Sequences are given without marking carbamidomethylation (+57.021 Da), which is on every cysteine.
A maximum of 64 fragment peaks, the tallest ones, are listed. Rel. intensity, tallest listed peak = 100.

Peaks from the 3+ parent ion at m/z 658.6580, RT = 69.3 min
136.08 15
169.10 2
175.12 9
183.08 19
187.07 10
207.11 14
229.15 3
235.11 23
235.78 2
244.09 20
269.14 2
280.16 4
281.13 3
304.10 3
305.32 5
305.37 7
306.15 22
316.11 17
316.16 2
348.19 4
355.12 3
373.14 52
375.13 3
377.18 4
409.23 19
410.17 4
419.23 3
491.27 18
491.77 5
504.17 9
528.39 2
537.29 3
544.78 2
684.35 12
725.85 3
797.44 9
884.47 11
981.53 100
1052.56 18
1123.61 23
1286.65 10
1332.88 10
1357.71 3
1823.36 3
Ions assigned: 136.08 immonium Y | 169.10 internal-AP | 175.12 y1 | 183.08 b2-H2O | 187.07 internal-AD | 207.11 internal-AY-CO | 235.11 internal-AY | 244.09 internal-ADG | 304.10 internal-DGM | 306.15 internal-AYA | 316.11 b3 | 348.19 internal-LAY | 355.12 b4-H2O | 373.14 b4 | 375.13 internal-ADGM | 377.18 internal-AYAA | 409.23 y3 | 419.23 internal-LAYA | 491.27 y8²⁺ | 504.17 b5 | 537.29 y4 | 684.35 y5 | 797.44 y6 | 884.47 y7 | 981.53 y8 | 1052.56 y9 | 1123.61 y10 | 1286.65 y11 | 1357.71 y12
Sequence: (+42.01)-SADGMLAYAAPSLFQPHR (very high)
Mods: acetylation on the N-terminus | Molecular formula: C88H132N24O26S | Monoisotopic mass: 1972.9465 Da | Matched intensity: 89% | Bonds covered: 14 of 17 | Measured neutral mass: 1972.952 Da | Order taken from the database: S1-D3, P16-H17

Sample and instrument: The material is from Verticillium dahliae JR2. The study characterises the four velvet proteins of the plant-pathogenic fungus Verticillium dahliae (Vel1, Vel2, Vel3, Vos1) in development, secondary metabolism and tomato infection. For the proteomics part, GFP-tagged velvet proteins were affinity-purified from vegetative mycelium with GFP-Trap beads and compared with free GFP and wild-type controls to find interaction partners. The sample: strain: JR2; material: vegetative mycelium; medium: potato dextrose medium; time: 72 h growth; extract: GFP-Trap affinity pull-down eluate. Digestion enzyme: trypsin. How were the spectra acquired? On Q Exactive HF, using HCD.